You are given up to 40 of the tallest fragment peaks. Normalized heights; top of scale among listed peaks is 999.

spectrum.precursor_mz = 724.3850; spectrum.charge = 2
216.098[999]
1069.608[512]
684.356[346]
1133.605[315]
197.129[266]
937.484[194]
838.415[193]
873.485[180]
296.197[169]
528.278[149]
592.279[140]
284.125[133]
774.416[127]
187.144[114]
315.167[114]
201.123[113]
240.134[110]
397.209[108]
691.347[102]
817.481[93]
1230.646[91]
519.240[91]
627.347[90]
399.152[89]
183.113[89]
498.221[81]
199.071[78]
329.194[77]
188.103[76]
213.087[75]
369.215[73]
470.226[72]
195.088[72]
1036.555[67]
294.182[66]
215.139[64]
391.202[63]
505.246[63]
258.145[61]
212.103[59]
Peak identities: 391.20 y3+ +PM[+15.9949]K, 505.25 y5+ +GG, 592.28 y6+ +S, 691.35 y7+ +V, 838.42 y8+ +F, 937.48 y9+ +V, 1036.56 y10+ +V, 1133.61 y11+ +P, 216.10 b2+ +TN, 315.17 b3+ +V, 528.28 y6-CH4SO+, 627.35 y7-CH4SO+, 774.42 y8-CH4SO+, 873.49 y9-CH4SO+, 1069.61 y11-CH4SO+, 199.07 b2-NH3+, 188.10 a2+, 197.13 int. VP, 212.10 int. GGP, 296.20 int. VPV
Sequence: TNVPVVFVSGGPM[+15.9949]K - very strong, 99%
Modified residues: oxidation on M13
Molecular formula: C65H106N16O19S
Error: +0.9 ppm
Explained intensity: 66%
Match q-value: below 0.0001
Protein: Dihydroxy-acid dehydratase (ilvD, Q8KER4)
Protein's organism: Chlorobaculum tepidum
Neutral mass: 1446.755 Da

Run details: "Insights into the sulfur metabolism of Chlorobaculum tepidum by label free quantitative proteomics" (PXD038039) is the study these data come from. Organism(s): Chlorobaculum tepidum TLS. Sample conditions: material: whole cell lysate; time: 20 hours post incubation. Proteolysis was carried out with trypsin. MS2 fragmentation method: HCD.